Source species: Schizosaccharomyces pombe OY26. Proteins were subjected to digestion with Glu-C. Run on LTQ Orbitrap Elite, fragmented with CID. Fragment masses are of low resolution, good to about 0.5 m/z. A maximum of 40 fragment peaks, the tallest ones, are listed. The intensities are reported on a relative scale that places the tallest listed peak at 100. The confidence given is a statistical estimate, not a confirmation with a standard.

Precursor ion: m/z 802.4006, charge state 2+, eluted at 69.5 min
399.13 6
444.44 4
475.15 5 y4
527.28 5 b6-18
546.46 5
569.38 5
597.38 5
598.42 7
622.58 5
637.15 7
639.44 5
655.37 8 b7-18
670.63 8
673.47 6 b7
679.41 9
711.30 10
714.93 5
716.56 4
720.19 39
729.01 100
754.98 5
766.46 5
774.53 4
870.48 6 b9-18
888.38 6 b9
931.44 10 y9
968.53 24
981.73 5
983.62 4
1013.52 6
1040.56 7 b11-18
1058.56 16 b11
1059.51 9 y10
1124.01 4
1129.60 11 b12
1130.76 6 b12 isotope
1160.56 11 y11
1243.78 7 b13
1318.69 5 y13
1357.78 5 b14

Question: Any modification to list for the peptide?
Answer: No, nothing to report.

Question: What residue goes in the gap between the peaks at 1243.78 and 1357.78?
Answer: The gap amounts to 114.00; the matching residue is asparagine (N) at residue mass 114.04.

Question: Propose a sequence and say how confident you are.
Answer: LATSATQQSGLANNVE
Match probability: 99%

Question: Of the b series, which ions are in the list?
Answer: b7, b9, b11, b12, b13 and b14.